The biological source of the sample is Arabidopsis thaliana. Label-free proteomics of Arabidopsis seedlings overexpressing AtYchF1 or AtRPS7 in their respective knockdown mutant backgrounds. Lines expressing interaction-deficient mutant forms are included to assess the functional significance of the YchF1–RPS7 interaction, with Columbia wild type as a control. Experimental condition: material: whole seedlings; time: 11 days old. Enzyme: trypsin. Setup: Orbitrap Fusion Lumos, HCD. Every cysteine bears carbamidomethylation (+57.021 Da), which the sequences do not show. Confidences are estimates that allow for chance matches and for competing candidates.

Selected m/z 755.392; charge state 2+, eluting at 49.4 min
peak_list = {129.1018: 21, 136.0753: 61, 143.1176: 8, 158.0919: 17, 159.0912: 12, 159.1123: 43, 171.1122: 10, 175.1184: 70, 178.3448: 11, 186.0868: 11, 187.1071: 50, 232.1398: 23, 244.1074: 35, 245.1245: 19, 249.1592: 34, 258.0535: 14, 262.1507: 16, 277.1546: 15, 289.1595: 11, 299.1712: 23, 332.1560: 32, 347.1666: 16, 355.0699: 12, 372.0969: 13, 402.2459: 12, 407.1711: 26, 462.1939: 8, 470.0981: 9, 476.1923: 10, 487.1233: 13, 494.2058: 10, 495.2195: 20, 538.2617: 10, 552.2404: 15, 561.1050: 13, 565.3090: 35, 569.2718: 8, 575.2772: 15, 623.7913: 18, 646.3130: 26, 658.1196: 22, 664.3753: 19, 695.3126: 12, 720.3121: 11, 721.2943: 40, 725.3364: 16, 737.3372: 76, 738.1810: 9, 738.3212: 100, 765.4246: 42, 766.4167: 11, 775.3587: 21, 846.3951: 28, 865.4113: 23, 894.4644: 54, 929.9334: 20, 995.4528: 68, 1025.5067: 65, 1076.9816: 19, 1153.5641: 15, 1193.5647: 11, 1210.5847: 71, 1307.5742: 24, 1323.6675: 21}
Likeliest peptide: SVLGQMETVYLNR
Estimated confidence: firm
Runners-up: none close
Modifications: none | Elemental formula: C65H108N18O21S | Theoretical neutral mass: 1508.7657 Da | Matched intensity: 40% | Bonds covered: 11 of 12 | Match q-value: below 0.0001 | Measured neutral mass: 1508.769 Da | Order taken from the database: S1-V2
Peak annotations: 136.0753 immonium Y, 158.0919 y1-17, 159.1123 a2, 175.1184 y1, 187.1071 b2, 289.1595 y2, 299.1712 internal-LGQ, 402.2459 y3, 565.3090 y4, 664.3753 y5, 765.4246 y6, 846.3951 b8, 894.4644 y7, 1025.5067 y8, 1153.5641 y9, 1193.5647 y10-17, 1210.5847 y10, 1323.6675 y11
Apparently also in the isolation window: LYMEARPMEEGLAEAIDDGR (3+), giving 232.1398 y2, 277.1546 b2, 347.1666 y3, 462.1939 y4, 575.2772 y5, 646.3130 y6, 775.3587 y7, 1307.5742 b11